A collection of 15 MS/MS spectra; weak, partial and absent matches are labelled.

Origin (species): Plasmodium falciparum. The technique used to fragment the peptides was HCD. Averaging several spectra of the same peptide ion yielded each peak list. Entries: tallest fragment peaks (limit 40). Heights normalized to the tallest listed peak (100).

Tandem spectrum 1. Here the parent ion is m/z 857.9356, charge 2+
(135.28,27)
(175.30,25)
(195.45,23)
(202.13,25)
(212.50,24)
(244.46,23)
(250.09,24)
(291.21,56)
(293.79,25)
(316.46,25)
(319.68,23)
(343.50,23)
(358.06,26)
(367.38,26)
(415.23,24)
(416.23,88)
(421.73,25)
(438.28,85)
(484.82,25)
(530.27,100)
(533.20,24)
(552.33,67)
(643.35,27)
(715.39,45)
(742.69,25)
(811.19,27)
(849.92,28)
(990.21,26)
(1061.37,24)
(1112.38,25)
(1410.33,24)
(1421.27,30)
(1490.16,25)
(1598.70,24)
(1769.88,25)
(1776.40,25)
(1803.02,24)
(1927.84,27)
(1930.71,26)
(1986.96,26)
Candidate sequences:
* [+144.1021]-GVDNLNNEYNFK[+144.1021] (0.99)
Theoretical neutral mass: 1713.8566 Da; Bonds covered: 8 of 11
Ions assigned: 202.13 [b1], 291.21 [y1], 416.23 [b3], 438.28 [y2], 530.27 [b4], 552.33 [y3], 643.35 [b5], 715.39 [y4]

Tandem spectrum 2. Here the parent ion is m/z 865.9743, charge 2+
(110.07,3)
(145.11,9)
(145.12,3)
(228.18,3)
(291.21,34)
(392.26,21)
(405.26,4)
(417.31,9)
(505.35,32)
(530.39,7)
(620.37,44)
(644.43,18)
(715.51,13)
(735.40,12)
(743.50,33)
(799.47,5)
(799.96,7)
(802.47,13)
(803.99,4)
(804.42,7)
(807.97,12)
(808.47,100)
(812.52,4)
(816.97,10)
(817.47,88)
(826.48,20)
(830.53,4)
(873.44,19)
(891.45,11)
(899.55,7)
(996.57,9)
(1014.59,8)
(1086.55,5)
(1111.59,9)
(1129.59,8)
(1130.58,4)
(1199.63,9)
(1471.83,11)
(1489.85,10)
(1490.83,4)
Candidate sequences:
* [+144.1021]-K[+144.1021]LNVSS[+79.9663]NDITK[+144.1021] (0.70)
* [+144.1021]-K[+144.1021]LNVS[+79.9663]SNDITK[+144.1021] (0.30)
Positional isomers that this scan does not fully resolve.
Ions assigned (first sequence): 145.11 [tag ion], 291.21 [y1], 392.26 [y2], 417.31 [b1], 505.35 [y3], 530.39 [b2], 620.37 [y4], 644.43 [b3], 715.51 [a4], 743.50 [b4], 812.52 [b5-H2O], 830.53 [b5], 899.55 [b6-H3PO4]

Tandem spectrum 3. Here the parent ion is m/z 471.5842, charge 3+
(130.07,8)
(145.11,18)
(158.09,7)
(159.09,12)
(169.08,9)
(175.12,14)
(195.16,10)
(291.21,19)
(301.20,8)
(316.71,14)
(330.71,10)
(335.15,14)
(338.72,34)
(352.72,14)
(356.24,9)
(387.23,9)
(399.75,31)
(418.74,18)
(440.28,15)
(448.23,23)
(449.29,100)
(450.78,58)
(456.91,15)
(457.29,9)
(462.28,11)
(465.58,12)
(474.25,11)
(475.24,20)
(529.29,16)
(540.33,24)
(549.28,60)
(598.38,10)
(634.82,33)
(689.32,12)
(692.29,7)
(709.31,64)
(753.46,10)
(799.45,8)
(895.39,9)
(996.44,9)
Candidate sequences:
* [+144.1021]-K[+144.1021]TWC[+57.0215]TLC[+57.0215]R (0.99)
Theoretical neutral mass: 1411.7308 Da; Bonds covered: 7 of 7
Ions assigned: 145.11 [tag ion], 158.09 [y1-NH3], 159.09 [W immonium], 175.12 [y1], 335.15 [y2], 352.72 [b3++], 448.23 [y3], 465.58 [precursor-H2O+++], 474.25 [b5-H2O++], 549.28 [y4], 692.29 [y5-NH3], 709.31 [y5], 895.39 [y6], 996.44 [y7]

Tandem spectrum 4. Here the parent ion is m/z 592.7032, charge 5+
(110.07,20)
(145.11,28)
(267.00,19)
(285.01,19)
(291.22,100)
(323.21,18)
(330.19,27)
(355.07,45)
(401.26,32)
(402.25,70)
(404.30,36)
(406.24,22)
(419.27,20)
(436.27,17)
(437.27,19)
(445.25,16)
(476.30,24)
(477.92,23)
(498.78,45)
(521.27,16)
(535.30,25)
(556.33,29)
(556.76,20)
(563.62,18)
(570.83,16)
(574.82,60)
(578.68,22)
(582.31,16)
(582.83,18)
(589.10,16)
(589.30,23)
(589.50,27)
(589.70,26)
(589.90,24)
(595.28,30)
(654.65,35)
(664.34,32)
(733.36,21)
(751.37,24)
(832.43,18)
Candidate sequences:
* [+144.1021]-LYNESVHGK[+144.1021]DEQTGDINTNHQK[+144.1021] (0.90)
Theoretical neutral mass: 2958.4797 Da; Bonds covered: 9 of 21
Ions assigned: 110.07 [H immonium], 145.11 [tag ion], 291.22 [y1], 401.26 [y2-H2O], 402.25 [y2-NH3], 419.27 [y2], 445.25 [internal GK[+144.1021]D], 477.92 [b10+++], 535.30 [b3], 556.33 [y3], 563.62 [b12+++], 582.31 [internal HGK[+144.1021]D], 589.10 [precursor-H2O^5], 589.30 [precursor-NH3^5], 589.50 [precursor-NH3^5 13C], 589.70 [precursor-NH3^5 13C2], 589.90 [precursor-NH3^5 13C3], 654.65 [b15+++], 664.34 [b4], 733.36 [b5-H2O], 751.37 [b5], 832.43 [b6-H2O]

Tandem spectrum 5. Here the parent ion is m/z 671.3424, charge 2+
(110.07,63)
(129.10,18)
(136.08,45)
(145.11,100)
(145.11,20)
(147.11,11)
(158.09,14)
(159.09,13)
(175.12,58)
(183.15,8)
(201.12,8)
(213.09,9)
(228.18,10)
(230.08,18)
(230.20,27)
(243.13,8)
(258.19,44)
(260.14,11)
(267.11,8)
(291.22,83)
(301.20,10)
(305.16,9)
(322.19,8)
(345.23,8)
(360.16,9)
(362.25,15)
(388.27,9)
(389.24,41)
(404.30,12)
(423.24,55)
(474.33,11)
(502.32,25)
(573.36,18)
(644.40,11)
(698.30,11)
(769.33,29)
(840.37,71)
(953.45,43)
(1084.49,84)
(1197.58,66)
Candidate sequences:
* [+144.1021]-IMIAAC[+57.0215]DTFR (0.99)
Theoretical neutral mass: 1340.6703 Da; Bonds covered: 8 of 9
Ions assigned: 145.11 [tag ion], 158.09 [y1-NH3], 175.12 [y1], 230.20 [a1], 258.19 [b1], 305.16 [y2-NH3], 322.19 [y2], 389.24 [b2], 423.24 [y3], 474.33 [a3], 502.32 [b3], 573.36 [b4], 644.40 [b5], 698.30 [y5], 769.33 [y6], 840.37 [y7], 953.45 [y8], 1084.49 [y9]

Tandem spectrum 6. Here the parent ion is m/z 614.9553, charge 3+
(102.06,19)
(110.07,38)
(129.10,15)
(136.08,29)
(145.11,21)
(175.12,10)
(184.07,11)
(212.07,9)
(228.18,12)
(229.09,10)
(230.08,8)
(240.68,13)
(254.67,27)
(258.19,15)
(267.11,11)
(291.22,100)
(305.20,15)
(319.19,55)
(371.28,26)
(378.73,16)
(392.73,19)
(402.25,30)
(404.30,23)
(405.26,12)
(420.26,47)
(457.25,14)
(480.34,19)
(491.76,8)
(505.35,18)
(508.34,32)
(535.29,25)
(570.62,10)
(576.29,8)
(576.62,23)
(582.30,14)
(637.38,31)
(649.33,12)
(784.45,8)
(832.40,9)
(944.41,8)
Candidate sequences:
* [+144.1021]-LIHEFES[+79.9663]NNDEK[+144.1021] (0.99)
Theoretical neutral mass: 1841.8440 Da; Bonds covered: 10 of 11
Ions assigned: 102.06 [E immonium], 110.07 [H immonium], 145.11 [tag ion], 229.09 [internal NN], 230.08 [internal ND], 254.67 [b3++], 258.19 [b1], 267.11 [internal HE], 291.22 [y1], 319.19 [b4++], 371.28 [b2], 392.73 [b5++], 402.25 [y2-H2O], 420.26 [y2], 457.25 [b6++], 480.34 [a3], 491.76 [b7-H3PO4++], 508.34 [b3], 535.29 [y3], 582.30 [precursor-H3PO4+++], 637.38 [b4], 649.33 [y4], 784.45 [b5], 832.40 [y6-H3PO4]

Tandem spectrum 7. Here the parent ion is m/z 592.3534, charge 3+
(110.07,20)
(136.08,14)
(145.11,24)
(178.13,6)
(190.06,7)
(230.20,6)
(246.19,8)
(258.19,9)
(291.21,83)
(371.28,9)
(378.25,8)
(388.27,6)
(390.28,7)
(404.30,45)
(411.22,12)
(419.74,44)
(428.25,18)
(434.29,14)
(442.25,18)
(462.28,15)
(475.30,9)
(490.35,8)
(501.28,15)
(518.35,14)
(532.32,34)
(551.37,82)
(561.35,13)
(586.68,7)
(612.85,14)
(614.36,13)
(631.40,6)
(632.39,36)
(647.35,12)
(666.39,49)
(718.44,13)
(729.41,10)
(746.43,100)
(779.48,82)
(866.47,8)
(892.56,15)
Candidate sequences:
* [+144.1021]-ILFNNHILDFLK[+144.1021] (0.99)
Theoretical neutral mass: 1774.0385 Da; Bonds covered: 11 of 11
Ions assigned: 110.07 [H immonium], 145.11 [tag ion], 230.20 [a1], 258.19 [b1], 291.21 [y1], 371.28 [b2], 404.30 [y2], 442.25 [b6++], 490.35 [a3], 518.35 [b3], 551.37 [y3], 586.68 [precursor-NH3+++], 612.85 [b9++], 632.39 [b4], 666.39 [y4], 718.44 [a5], 729.41 [b5-NH3], 746.43 [b5], 779.48 [y5], 866.47 [b6-NH3], 892.56 [y6]

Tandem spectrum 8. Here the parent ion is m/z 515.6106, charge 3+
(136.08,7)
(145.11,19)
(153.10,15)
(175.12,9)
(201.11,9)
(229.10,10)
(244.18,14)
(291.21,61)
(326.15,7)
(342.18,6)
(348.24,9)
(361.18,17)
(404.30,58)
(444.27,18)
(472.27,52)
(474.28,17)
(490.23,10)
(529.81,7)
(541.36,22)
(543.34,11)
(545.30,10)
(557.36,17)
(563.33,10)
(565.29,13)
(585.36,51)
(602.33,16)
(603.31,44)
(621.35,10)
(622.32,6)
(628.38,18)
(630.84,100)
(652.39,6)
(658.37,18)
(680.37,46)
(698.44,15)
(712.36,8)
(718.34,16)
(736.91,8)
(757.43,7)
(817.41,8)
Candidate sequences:
* [+144.1021]-IFC[+57.0215]FYEHIK[+144.1021] (0.99)
Theoretical neutral mass: 1543.8101 Da; Bonds covered: 5 of 8
Ions assigned: 136.08 [Y immonium], 145.11 [tag ion], 291.21 [y1], 404.30 [y2], 541.36 [y3], 565.29 [b3], 652.39 [y4-H2O], 712.36 [b4]

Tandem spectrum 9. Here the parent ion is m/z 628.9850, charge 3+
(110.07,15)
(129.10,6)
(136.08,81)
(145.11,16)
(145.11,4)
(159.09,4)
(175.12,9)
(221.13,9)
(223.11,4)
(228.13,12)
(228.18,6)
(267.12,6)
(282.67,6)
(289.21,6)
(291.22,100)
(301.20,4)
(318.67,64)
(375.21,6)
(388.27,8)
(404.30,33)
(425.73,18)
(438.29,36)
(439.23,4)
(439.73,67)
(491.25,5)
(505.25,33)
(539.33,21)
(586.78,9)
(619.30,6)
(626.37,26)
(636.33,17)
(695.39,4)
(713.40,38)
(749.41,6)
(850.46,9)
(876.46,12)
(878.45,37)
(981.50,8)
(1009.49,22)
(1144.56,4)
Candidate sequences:
* [+144.1021]-GRYDIEMYSSTFK[+144.1021] (0.99)
Theoretical neutral mass: 1883.9331 Da; Bonds covered: 9 of 12
Ions assigned: 136.08 [Y immonium], 145.11 [tag ion], 291.22 [y1], 318.67 [b4++], 375.21 [b5++], 438.29 [y2], 439.73 [b6++], 505.25 [b7++], 539.33 [y3], 586.78 [b8++], 619.30 [b4-NH3], 626.37 [y4], 636.33 [b4], 695.39 [y5-H2O], 713.40 [y5], 749.41 [b5], 850.46 [a6], 876.46 [y6], 878.45 [b6], 981.50 [a7], 1009.49 [b7]

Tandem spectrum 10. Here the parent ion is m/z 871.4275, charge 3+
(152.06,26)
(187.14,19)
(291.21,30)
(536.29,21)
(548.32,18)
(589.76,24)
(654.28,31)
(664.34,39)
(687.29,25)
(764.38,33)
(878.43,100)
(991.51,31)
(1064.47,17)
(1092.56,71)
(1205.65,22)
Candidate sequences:
* [+144.1021]-LYDQNGNNNETITINTDEQK[+144.1021] (0.90)
Theoretical neutral mass: 2611.2605 Da; Bonds covered: 9 of 19
Ions assigned: 291.21 [y1], 536.29 [b3], 548.32 [y3], 664.34 [b4], 764.38 [y5], 878.43 [y6], 991.51 [y7], 1092.56 [y8], 1205.65 [y9]

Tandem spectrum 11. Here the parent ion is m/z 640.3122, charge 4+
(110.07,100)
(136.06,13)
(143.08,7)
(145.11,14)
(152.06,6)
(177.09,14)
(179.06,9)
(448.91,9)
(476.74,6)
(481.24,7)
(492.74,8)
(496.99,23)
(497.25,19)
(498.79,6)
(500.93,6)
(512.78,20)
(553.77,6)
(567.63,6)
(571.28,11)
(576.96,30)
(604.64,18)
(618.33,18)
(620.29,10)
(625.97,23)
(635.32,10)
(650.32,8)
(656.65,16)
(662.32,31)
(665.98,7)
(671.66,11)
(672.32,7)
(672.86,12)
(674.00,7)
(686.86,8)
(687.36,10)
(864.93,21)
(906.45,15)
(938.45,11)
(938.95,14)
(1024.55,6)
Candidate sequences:
* [+144.1021]-HNNQNK[+144.1021]PNHQNNM[+15.9949]HAQVAAS (0.90)
Theoretical neutral mass: 2557.2196 Da; Bonds covered: 8 of 19
Ions assigned: 110.07 [H immonium], 143.08 [internal AA], 145.11 [tag ion], 177.09 [y2], 500.93 [b10+++], 512.78 [b6++], 576.96 [b12+++], 618.33 [b8++], 625.97 [b13+++], 671.66 [b14+++], 686.86 [b9++], 687.36 [b9++ 13C], 864.93 [b12++], 938.45 [b13++], 938.95 [b13++ 13C], 1024.55 [b6]

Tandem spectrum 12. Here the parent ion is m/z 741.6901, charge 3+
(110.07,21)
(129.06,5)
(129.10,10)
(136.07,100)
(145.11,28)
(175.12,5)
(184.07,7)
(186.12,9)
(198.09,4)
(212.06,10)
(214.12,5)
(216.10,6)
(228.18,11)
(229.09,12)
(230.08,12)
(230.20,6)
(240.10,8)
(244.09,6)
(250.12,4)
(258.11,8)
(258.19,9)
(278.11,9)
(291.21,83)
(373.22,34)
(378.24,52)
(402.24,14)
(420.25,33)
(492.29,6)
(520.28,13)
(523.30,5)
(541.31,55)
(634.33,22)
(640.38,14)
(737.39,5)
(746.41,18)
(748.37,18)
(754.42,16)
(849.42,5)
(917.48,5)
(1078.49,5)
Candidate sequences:
* [+144.1021]-LDFNNTNDNNYNVYSK[+144.1021] (0.99)
Theoretical neutral mass: 2222.0484 Da; Bonds covered: 13 of 15
Ions assigned: 136.07 [Y immonium], 145.11 [tag ion], 186.12 [internal NV-CO], 198.09 [internal NT-H2O], 214.12 [internal NV], 216.10 [internal NT], 229.09 [internal NN], 230.08 [internal ND], 230.20 [a1], 250.12 [internal NY-CO], 258.19 [b1], 278.11 [internal NY], 291.21 [y1], 373.22 [b2], 378.24 [y2], 492.29 [a3], 520.28 [b3], 523.30 [y3-H2O], 541.31 [y3], 634.33 [b4], 640.38 [y4], 737.39 [y5-NH3], 748.37 [b5], 754.42 [y5], 849.42 [b6], 917.48 [y6], 1078.49 [b8]

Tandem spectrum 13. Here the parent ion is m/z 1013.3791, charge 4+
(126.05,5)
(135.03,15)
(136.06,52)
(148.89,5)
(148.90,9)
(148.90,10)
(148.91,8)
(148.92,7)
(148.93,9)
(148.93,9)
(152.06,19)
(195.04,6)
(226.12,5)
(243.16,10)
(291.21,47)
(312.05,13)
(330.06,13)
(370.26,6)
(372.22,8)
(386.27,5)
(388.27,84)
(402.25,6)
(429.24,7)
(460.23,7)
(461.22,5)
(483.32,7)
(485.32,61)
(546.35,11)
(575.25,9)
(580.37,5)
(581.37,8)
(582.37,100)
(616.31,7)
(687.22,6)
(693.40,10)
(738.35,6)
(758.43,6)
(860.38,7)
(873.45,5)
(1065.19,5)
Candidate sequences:
* [+144.1021]-K[+144.1021]EPDDSRDEDEDEDES[+79.9663]S[+79.9663]EEDS[+79.9663]EDEEPPPK[+144.1021] (0.85)
Theoretical neutral mass: 4049.4874 Da; Bonds covered: 10 of 28
Ions assigned: 243.16 [y3++], 291.21 [y1], 370.26 [y2-H2O], 388.27 [y2], 485.32 [y3], 546.35 [b2], 582.37 [y4], 616.31 [b8++], 693.40 [y5-H2O], 738.35 [b10++], 758.43 [b4], 860.38 [b12++], 873.45 [b5]

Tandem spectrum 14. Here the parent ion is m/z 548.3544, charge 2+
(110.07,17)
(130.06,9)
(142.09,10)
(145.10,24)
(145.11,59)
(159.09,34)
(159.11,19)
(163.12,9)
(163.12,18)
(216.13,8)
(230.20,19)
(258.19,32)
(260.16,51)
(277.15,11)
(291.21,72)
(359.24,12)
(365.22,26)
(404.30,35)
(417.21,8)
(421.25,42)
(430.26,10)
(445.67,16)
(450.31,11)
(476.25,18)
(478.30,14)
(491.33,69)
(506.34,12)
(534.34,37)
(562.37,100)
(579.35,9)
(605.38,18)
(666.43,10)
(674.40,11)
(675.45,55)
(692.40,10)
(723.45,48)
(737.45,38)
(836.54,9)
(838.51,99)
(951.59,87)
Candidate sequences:
* [+144.1021]-LYLASIK[+144.1021] (0.99)
Theoretical neutral mass: 1094.6943 Da; Bonds covered: 6 of 6
Ions assigned: 145.11 [tag ion], 230.20 [a1], 258.19 [b1], 277.15 [internal YL], 291.21 [y1], 404.30 [y2], 421.25 [b2], 491.33 [y3], 506.34 [a3], 534.34 [b3], 562.37 [y4], 605.38 [b4], 674.40 [b5-H2O], 675.45 [y5], 692.40 [b5], 838.51 [y6]

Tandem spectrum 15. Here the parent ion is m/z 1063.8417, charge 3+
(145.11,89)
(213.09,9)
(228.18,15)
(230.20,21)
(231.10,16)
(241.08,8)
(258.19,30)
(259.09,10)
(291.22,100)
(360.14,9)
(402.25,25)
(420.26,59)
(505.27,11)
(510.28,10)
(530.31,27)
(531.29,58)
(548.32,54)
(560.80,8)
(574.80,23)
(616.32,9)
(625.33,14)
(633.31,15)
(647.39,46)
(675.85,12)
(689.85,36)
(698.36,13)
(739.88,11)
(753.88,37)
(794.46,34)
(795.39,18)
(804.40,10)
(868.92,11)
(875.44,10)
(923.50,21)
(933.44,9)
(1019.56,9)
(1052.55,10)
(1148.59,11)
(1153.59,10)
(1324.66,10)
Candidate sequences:
* [+144.1021]-IMDENK[+144.1021]ETEQTEEGNTEEFVQEK[+144.1021] (0.99)
Theoretical neutral mass: 3188.5033 Da; Bonds covered: 18 of 22
Ions assigned: 145.11 [tag ion], 213.09 [internal ET-H2O], 230.20 [a1], 231.10 [internal ET], 241.08 [internal EE-H2O], 258.19 [b1], 259.09 [internal EE], 291.22 [y1], 360.14 [internal ETE], 402.25 [y2-H2O], 420.26 [y2], 510.28 [b6++], 530.31 [y3-H2O], 531.29 [y3-NH3], 548.32 [y3], 574.80 [b7++], 616.32 [b8-H2O++], 625.33 [b8++], 633.31 [b4], 647.39 [y4], 689.85 [b9++], 753.88 [b10++], 794.46 [y5], 795.39 [b11-H2O++], 804.40 [b11++], 868.92 [b12++], 923.50 [y6], 933.44 [b13++], 1052.55 [y7], 1148.59 [b7], 1153.59 [y8], 1324.66 [y10]